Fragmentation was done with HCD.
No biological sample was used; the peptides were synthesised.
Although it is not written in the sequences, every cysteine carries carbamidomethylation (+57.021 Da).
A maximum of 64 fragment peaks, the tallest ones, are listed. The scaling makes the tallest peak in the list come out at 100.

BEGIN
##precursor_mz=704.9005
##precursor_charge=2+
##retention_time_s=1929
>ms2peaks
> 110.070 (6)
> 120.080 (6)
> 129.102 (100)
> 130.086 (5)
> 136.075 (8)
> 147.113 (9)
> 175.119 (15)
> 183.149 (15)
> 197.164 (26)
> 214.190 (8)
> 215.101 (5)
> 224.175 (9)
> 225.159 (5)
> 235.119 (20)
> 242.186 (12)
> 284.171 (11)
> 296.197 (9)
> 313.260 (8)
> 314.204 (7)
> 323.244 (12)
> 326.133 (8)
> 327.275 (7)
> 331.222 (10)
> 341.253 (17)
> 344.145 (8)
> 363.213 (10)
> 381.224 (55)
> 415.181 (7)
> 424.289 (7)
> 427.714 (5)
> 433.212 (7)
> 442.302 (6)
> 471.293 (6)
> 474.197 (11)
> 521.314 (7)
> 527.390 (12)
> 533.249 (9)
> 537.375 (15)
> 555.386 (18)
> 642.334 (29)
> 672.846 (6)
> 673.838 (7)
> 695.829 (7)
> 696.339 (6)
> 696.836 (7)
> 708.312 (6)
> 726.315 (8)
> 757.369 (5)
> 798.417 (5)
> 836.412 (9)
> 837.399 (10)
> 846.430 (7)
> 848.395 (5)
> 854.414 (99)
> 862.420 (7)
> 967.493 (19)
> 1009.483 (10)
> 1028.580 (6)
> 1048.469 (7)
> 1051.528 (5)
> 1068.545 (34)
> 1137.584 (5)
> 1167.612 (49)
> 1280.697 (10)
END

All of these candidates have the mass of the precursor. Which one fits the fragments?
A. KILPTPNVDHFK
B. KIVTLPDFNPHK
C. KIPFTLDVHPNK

Answer: B (KIVTLPDFNPHK). Count the b and y ions that match: 4 for A, 16 for B and 4 for C.

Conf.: high, 99%
Assigned peaks:
immonium H: 110.07
immonium F: 120.08
y1-H2O: 129.10
y1-NH3: 130.09
y1: 147.11
a2: 214.19
b2-H2O: 224.18
b2-NH3: 225.16
int(PH): 235.12
b2: 242.19
y2: 284.17
a3: 313.26
b3-H2O: 323.24
b3: 341.25
y3-H2O: 363.21
y3: 381.22
b4-H2O: 424.29
y7++: 427.71
b4: 442.30
int(PDFN): 474.20
a5: 527.39
b5-H2O: 537.38
b5: 555.39
y5: 642.33
int(PDFNPH): 708.31
y6: 757.37
y7-H2O: 836.41
y7: 854.41
y8: 967.49
b9: 1028.58
y9-NH3: 1051.53
y9: 1068.55
y10: 1167.61
y11: 1280.70